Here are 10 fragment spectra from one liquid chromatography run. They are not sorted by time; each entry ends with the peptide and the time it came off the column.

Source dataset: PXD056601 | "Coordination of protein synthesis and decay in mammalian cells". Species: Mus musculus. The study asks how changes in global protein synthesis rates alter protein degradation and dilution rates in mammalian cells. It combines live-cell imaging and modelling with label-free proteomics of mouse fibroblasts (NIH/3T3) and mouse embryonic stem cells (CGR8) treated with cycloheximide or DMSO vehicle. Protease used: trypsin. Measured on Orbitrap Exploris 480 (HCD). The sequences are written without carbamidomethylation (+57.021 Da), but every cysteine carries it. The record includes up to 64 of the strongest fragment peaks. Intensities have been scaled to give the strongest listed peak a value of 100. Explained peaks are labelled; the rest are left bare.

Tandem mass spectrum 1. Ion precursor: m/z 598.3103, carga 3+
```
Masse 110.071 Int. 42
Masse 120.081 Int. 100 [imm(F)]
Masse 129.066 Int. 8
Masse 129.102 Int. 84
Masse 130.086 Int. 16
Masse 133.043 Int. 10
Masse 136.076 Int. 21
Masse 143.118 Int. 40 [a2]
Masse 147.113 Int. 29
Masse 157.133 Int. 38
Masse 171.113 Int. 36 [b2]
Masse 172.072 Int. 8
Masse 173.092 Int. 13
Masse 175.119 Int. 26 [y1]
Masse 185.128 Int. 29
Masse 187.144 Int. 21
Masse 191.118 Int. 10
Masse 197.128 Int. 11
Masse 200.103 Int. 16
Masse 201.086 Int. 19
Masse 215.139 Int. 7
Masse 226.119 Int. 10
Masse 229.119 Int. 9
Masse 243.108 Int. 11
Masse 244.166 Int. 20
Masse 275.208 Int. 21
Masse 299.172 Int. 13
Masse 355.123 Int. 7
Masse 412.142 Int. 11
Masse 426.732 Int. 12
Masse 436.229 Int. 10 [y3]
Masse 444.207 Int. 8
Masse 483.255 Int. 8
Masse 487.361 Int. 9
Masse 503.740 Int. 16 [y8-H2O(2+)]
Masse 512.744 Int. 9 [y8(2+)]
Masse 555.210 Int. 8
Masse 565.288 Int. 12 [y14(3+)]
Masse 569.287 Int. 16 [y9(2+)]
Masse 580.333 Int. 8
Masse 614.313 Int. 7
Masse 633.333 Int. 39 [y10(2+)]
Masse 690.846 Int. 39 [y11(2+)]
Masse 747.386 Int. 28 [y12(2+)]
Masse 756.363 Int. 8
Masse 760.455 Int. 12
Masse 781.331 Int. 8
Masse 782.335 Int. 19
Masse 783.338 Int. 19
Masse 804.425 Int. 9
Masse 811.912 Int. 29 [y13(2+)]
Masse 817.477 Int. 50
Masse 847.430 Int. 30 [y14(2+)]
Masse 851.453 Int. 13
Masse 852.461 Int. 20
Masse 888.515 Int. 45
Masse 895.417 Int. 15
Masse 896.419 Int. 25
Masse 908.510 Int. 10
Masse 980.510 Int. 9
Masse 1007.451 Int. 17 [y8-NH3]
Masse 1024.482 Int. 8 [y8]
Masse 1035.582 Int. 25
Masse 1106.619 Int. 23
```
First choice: VAELDKITSERDNFR
Posterior probability: 0.99
Looks chimeric with: IAEENGAAFAGGTDLVKK, 3+, precursor 597.65. Ions: y1 147.113, b2 185.128, y2 275.208, y4 487.361, y7 760.455, y8 817.477, y9 888.515, y10 1035.582, y11 1106.619
Eluted at 73.1 min

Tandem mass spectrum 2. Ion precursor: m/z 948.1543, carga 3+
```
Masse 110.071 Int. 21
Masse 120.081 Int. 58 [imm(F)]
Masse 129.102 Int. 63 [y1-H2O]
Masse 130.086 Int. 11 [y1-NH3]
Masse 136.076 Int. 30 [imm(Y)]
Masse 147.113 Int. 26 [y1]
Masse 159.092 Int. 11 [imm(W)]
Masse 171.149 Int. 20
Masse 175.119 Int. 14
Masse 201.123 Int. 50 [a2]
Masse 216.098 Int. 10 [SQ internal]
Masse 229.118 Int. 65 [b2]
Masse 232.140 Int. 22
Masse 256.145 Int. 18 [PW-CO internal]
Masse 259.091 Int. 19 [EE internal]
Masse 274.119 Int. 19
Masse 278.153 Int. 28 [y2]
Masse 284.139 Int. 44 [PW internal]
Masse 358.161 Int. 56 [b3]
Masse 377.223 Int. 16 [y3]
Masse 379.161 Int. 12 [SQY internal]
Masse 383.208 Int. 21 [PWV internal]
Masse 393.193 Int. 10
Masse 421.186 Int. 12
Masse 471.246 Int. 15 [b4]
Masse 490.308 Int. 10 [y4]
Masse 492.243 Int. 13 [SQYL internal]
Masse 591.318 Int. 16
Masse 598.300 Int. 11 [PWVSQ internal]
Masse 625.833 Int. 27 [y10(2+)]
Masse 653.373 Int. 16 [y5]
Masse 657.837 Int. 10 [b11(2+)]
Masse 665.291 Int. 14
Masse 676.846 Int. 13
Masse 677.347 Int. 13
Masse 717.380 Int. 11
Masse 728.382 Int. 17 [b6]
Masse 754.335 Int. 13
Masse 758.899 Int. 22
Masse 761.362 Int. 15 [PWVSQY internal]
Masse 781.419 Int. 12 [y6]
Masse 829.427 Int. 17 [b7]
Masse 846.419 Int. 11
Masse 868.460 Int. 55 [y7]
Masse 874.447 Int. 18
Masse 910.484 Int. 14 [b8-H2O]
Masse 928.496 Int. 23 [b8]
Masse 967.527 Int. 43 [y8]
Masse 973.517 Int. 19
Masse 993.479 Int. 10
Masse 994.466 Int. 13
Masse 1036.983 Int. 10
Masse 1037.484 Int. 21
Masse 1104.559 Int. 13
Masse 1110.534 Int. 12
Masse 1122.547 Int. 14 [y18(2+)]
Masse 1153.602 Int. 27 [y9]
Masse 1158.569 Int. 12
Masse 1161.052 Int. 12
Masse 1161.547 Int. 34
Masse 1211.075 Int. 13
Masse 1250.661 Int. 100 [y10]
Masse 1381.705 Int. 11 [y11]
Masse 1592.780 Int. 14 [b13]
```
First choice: VEELKETVKEEFMPWVSQYLVMK
Posterior probability: 0.99
Eluted at 123.8 min

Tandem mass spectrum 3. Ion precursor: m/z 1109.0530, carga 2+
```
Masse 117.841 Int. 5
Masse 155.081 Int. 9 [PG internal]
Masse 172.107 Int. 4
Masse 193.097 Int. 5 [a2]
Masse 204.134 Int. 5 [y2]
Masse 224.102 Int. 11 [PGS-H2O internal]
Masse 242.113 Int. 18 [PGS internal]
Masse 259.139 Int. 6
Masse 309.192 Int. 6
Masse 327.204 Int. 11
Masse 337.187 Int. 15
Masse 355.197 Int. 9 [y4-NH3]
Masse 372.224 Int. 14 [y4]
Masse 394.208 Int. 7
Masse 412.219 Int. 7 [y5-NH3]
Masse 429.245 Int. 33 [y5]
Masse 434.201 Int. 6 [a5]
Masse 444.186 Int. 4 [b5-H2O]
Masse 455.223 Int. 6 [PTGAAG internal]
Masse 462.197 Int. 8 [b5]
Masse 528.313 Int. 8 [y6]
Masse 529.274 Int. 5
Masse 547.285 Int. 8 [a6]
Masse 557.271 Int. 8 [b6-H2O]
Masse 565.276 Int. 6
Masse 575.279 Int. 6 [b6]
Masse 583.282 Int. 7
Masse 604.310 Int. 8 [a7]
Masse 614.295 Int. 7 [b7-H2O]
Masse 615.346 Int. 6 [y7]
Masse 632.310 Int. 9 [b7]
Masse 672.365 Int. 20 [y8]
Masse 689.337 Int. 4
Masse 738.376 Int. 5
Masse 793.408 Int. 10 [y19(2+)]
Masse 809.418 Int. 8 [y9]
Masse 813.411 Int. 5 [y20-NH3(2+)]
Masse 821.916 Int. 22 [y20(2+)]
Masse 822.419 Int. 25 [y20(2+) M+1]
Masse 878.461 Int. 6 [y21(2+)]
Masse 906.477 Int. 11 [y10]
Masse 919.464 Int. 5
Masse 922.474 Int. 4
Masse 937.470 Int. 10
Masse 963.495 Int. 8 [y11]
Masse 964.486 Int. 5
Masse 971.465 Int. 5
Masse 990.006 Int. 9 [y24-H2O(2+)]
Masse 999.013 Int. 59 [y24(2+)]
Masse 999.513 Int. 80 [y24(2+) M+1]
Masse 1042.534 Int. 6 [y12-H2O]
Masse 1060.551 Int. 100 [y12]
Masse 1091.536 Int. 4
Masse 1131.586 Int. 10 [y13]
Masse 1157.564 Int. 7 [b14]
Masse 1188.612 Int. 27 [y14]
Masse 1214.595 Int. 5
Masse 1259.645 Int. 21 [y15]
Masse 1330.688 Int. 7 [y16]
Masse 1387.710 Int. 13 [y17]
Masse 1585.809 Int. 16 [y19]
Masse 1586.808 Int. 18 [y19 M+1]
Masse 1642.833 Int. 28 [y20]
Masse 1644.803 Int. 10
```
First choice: GYPGSIGPTGAAGAPGPHGSVGPAGK
Posterior probability: 0.99
Eluted at 69.8 min

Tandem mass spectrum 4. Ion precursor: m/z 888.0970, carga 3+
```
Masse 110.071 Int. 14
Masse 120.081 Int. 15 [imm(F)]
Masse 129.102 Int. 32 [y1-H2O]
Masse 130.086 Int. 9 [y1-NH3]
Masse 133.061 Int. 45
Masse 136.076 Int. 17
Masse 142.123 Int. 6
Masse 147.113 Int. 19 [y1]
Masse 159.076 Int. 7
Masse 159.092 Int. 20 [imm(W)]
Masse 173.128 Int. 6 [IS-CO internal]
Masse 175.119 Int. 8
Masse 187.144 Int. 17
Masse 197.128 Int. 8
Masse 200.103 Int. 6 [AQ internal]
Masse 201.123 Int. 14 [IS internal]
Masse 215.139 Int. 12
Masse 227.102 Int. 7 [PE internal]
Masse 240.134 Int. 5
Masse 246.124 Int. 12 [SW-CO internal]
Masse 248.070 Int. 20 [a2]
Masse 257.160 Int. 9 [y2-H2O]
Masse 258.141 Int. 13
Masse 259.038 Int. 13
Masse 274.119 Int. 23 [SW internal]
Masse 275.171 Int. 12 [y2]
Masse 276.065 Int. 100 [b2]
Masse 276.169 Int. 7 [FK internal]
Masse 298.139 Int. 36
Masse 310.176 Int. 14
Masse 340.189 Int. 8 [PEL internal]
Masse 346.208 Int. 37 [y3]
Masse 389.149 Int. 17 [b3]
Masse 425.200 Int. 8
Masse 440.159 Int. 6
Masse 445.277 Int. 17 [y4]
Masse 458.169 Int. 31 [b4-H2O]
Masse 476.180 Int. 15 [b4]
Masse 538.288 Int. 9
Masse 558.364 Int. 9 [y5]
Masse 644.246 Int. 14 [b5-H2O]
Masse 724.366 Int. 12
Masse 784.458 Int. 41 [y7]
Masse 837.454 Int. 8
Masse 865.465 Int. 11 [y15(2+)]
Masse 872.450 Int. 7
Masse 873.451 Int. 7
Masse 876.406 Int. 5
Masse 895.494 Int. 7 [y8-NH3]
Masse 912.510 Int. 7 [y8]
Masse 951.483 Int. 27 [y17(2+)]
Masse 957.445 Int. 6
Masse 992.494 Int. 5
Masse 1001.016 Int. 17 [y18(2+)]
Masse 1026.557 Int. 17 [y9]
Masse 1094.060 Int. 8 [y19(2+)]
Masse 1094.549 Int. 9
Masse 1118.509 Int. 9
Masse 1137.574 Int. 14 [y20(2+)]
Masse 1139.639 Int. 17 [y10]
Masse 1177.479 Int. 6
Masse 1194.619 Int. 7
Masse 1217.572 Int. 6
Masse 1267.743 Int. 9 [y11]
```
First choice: DCISWVGDEGEFKLNQPELVAQK
Posterior probability: 0.99
Eluted at 113.3 min

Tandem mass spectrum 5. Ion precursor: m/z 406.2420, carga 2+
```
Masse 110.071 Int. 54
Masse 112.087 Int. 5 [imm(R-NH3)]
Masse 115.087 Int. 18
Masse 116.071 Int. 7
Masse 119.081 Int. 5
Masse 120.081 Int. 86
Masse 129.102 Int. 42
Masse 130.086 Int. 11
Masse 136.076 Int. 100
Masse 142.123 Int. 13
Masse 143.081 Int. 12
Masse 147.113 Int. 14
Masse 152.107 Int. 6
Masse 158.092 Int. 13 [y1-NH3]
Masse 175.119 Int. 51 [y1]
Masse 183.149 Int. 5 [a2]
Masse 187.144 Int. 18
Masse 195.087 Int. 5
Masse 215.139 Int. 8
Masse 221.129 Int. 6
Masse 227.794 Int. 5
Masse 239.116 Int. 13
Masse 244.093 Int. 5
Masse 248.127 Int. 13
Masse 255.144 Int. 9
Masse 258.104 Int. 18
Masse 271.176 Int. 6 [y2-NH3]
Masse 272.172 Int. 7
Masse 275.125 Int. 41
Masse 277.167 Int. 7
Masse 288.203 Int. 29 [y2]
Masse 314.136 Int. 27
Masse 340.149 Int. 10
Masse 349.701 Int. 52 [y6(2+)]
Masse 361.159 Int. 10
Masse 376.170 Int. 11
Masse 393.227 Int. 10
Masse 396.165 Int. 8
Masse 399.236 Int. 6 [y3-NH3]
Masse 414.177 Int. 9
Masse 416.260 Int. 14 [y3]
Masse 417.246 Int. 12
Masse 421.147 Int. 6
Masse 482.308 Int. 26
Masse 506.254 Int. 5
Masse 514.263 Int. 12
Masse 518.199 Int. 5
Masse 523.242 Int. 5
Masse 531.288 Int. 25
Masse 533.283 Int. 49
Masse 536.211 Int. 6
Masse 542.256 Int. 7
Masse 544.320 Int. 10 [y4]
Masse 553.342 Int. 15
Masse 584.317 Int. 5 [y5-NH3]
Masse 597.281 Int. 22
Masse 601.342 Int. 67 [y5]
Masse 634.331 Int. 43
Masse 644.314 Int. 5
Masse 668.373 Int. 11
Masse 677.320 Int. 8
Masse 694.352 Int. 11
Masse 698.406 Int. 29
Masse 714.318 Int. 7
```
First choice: LPGQQLR
Posterior probability: 0.99
Eluted at 50.6 min

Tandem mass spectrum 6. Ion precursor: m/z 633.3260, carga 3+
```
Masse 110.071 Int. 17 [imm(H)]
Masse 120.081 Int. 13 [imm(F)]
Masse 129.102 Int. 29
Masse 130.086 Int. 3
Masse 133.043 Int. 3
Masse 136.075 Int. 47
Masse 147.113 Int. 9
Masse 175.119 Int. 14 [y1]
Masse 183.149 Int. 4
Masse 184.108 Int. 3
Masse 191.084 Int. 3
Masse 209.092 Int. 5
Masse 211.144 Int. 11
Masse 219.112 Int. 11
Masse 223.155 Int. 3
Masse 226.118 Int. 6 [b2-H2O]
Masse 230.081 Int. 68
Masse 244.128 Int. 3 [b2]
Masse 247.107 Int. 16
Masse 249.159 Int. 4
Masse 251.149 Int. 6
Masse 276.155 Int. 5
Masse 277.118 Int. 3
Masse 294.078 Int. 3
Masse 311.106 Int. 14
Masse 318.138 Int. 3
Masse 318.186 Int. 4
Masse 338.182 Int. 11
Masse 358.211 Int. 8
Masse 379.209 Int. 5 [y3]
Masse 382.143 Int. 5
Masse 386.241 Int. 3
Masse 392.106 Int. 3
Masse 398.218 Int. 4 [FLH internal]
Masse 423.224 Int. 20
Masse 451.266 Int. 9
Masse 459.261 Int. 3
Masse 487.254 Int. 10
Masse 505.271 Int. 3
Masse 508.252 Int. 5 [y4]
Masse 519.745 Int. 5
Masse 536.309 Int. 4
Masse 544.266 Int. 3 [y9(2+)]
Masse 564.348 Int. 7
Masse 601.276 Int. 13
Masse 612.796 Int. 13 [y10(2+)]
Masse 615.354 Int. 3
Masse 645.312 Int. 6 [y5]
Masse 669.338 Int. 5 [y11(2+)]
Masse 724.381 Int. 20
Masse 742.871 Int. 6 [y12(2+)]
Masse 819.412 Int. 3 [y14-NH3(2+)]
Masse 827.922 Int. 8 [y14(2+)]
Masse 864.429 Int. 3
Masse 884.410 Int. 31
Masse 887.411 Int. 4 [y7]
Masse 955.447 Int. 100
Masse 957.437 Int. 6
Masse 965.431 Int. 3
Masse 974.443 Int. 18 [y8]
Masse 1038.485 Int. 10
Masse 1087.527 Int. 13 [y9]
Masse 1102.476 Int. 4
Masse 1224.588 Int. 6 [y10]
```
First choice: DKGIFLHLSNQHEFGR
Posterior probability: 0.99
Looks chimeric with: YM(ox)ACCLLYR, 2+, precursor 633.28. Ions: b2 311.106, y2 338.182, b3 382.143, y3 451.266, y4 564.348, y5 724.381, y6 884.410, y7 955.447, y8 1102.476
Eluted at 78.8 min

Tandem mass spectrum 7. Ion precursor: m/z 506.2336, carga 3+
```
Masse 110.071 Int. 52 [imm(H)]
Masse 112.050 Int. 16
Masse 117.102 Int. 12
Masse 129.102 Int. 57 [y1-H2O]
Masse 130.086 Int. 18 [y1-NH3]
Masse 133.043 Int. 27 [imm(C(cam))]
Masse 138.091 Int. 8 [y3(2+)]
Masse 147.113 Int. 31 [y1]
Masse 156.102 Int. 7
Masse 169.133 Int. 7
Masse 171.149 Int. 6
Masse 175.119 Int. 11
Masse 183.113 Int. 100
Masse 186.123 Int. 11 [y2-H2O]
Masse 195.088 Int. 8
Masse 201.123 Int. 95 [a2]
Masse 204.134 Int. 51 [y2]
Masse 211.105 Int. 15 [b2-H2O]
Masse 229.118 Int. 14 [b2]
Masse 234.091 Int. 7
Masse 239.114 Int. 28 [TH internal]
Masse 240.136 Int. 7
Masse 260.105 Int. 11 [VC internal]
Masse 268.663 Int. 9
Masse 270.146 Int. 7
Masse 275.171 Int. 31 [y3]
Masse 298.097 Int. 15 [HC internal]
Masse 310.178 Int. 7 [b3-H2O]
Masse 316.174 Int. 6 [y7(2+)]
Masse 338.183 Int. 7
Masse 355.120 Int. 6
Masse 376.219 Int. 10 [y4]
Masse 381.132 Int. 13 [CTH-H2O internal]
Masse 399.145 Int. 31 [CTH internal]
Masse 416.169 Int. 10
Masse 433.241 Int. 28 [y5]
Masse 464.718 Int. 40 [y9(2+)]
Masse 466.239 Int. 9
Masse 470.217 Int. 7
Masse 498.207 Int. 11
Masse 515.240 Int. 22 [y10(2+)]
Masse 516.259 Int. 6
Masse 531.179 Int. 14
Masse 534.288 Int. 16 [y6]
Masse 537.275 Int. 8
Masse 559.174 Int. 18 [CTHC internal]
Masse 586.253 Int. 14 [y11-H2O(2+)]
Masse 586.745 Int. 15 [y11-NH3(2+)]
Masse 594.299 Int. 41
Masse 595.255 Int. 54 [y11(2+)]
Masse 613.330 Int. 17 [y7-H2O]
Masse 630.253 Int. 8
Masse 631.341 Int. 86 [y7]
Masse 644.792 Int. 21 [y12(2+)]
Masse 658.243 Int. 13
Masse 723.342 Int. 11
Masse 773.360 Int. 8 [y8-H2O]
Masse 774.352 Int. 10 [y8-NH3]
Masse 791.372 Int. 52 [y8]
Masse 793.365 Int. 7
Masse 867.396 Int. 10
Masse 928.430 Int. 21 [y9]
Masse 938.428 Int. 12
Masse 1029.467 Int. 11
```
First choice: EVVCTHCPTGTAGK
Posterior probability: 0.99
Eluted at 43.2 min

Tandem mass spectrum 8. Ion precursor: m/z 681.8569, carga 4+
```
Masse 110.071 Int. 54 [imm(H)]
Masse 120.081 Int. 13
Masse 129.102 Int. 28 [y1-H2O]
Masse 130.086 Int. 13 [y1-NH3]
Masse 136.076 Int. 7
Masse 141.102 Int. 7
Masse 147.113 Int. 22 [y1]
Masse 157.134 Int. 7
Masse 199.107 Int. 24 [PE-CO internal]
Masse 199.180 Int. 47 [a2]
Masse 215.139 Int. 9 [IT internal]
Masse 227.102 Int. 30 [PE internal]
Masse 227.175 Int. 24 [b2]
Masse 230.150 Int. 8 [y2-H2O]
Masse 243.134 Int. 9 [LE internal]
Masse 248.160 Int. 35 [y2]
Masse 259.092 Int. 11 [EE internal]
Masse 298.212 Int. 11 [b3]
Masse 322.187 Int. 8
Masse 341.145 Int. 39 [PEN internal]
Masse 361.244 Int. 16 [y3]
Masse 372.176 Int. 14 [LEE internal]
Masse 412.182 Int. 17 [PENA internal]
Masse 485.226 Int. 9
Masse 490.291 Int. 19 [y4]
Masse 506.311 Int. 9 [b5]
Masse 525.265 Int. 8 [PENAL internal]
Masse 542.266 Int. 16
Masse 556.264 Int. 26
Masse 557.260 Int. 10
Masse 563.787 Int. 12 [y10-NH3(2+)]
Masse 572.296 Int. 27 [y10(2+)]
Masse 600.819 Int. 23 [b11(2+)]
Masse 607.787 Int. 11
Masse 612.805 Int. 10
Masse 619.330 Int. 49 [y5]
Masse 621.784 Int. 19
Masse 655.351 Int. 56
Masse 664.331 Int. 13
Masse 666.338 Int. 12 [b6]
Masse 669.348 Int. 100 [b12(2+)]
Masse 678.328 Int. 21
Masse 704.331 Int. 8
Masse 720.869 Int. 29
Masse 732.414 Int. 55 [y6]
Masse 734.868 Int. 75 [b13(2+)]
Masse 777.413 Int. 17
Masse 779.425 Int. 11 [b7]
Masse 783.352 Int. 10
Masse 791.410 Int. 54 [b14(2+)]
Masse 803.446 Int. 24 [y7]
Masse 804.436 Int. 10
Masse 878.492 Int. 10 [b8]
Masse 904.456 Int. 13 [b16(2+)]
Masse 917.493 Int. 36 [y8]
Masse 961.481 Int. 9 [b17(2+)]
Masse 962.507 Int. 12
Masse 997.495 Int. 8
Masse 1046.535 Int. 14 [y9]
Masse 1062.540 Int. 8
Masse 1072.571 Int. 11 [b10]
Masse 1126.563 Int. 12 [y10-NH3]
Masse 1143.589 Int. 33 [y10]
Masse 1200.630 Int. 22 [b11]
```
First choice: LLAAHCIVGHQHMIPENALEEITK
Posterior probability: 0.99
Eluted at 95.7 min

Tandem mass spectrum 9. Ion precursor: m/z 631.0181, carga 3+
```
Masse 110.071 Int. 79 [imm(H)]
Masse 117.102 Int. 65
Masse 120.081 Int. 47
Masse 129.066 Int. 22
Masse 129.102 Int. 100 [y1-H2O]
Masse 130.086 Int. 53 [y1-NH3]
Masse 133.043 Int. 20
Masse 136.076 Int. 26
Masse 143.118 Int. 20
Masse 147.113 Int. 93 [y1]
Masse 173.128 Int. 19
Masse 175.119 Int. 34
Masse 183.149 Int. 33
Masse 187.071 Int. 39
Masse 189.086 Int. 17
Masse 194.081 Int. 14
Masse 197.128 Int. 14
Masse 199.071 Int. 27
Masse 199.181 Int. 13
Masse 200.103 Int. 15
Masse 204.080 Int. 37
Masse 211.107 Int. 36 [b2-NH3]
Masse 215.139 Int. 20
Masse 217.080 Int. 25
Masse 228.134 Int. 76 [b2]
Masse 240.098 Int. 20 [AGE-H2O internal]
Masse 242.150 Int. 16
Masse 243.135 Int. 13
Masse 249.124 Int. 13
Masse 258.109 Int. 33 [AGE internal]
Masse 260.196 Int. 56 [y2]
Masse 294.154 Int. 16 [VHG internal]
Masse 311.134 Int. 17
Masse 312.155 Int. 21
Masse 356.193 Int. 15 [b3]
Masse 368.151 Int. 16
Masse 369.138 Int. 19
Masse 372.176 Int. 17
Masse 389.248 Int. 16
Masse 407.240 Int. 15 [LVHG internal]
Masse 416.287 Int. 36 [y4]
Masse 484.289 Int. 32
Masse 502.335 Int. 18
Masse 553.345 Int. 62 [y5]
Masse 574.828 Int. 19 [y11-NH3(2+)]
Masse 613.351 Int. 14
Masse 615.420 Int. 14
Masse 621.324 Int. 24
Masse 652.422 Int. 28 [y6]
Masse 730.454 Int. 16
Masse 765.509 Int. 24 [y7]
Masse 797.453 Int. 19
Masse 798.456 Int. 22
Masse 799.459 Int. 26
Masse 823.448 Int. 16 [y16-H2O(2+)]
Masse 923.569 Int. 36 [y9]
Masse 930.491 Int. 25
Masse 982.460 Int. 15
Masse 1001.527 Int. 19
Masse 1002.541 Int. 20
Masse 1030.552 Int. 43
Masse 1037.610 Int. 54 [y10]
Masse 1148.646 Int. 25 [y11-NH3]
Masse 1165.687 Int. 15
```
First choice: VQQAGELQNGTLVHGVLK
Posterior probability: 0.99
Looks chimeric with: CAGNEDIITLR, 2+, precursor 631.31. Ions: y1 175.119, y3 389.248, y4 502.335, y5 615.420, y9 1030.552
Eluted at 79.8 min

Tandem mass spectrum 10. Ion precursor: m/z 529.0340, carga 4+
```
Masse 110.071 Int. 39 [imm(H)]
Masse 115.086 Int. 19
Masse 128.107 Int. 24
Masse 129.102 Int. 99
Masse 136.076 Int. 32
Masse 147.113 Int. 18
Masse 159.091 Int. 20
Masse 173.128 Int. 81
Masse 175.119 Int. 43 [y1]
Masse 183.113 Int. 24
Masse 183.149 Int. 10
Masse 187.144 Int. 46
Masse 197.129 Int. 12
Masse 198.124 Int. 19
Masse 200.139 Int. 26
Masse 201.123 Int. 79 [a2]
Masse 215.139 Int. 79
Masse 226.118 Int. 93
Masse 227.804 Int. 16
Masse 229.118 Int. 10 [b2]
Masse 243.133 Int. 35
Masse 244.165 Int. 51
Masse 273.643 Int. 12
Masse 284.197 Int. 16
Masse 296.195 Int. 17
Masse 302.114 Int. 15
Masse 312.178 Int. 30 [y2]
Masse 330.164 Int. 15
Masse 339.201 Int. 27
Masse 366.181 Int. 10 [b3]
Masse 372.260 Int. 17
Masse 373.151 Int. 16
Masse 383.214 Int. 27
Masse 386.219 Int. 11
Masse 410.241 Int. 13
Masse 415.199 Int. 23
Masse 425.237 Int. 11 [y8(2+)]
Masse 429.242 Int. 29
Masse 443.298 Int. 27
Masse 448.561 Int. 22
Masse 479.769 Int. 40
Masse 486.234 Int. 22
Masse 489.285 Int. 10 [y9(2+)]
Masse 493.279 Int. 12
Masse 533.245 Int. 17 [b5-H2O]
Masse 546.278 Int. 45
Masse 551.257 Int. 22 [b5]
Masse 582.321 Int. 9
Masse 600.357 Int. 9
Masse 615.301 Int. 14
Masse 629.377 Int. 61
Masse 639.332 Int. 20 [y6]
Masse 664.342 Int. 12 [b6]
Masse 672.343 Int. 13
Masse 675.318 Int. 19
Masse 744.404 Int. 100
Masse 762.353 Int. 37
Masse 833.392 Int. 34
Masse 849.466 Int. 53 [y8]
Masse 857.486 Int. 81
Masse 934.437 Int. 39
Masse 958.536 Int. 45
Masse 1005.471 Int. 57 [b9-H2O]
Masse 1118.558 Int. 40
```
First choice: EVHANIEETIKPLGGNVHR
Posterior probability: 0.99
Looks chimeric with: LEPQIATASEYAHR, 3+, precursor 529.27. Ions: b2 243.133, y3 383.214, y4 546.278, y5 675.318, y6 762.353, y7 833.392, y8 934.437, y10 1118.558
Eluted at 70.1 min